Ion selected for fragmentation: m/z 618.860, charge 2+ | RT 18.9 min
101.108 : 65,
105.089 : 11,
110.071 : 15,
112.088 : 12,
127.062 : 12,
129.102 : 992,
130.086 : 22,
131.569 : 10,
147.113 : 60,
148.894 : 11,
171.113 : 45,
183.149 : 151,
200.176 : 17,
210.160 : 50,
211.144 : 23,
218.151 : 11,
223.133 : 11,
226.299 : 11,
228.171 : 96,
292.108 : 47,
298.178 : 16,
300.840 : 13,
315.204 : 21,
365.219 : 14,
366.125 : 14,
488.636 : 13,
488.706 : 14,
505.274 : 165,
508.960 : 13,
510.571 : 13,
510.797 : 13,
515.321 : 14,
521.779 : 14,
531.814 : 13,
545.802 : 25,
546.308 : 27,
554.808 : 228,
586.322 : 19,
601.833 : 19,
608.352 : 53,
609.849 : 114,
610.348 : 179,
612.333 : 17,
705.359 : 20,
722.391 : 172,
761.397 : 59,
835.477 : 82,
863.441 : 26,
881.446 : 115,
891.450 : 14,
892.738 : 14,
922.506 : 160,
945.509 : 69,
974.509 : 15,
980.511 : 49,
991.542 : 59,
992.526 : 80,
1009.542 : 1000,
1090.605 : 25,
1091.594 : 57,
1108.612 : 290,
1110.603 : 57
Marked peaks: 147.113 [y1], 218.151 [y2], 365.219 [y3], 608.352 [y5], 722.391 [y6], 835.477 [y7], 922.506 [y8], 1009.542 [y9], 505.274 [y9^2], 1108.612 [y10], 554.808 [y10^2], 228.171 [b2], 315.204 [b3], 515.321 [b5], 1090.605 [b10], 545.802 [b10^2], 129.102 [y1-H2O], 130.086 [y1-NH3], 705.359 [y6-NH3], 991.542 [y9-H2O], 992.526 [y9-NH3], 1091.594 [y10-NH3], 210.160 [b2-H2O], 211.144 [b2-NH3], 298.178 [b3-NH3], 612.333 [b6-NH3], 101.108 [a1], 200.176 [a2], 609.849 [parent-H2O^2], 610.348 [parent-NH3^2], 112.088 [R-NH3 immonium], 546.308 [b10^2+i]
Peptide call: KVSSINSRFAK [secure, 99%]
Molecular formula: C54H93N17O16 | Share of listed intensity explained: 82% | Backbone bonds with an ion: 9 of 10 | Protein match: Exosome complex component CSL4 (EXOSC1, Q9Y3B2) | Residues: 74-84 | Taxon: Homo sapiens | Order not fixed by the main ion series: S7-R8

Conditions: The sample was taken from Homo sapiens. Sample details: strain: SUP-B15; material: cells; extract: HLA class I bound peptides (immunoprecipitation); method: Q Exactive. The technique used to fragment the peptides was HCD.